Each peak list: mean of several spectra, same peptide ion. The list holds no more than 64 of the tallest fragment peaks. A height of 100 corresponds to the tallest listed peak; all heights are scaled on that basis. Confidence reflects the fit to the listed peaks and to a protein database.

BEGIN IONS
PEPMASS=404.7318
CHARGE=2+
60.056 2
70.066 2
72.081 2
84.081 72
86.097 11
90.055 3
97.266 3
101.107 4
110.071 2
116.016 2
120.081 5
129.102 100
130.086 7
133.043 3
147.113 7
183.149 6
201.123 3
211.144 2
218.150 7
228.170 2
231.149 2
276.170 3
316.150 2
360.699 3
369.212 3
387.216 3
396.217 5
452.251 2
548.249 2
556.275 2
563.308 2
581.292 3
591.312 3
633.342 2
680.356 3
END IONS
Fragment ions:
m/z 72.08: imm V
m/z 84.08: imm K-NH3
m/z 90.06: y1+
m/z 101.11: a1+
m/z 120.08: imm F
m/z 201.12: y2-NH3+
m/z 211.14: b2-NH3+
m/z 218.15: y2+
m/z 228.17: b2+
m/z 396.22: precursor-NH3++
m/z 452.25: y4+
m/z 581.29: y5+
m/z 591.31: b5+
m/z 680.36: y6+
Possible identities: {"KVESFKA": "very high, 99%"}
Chemical formula: C37H61N9O11; Matched intensity: 40%; Backbone bonds with an ion: 5 of 6; Species: Escherichia coli

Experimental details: The sample originates from Escherichia coli. Method used for fragmentation: HCD.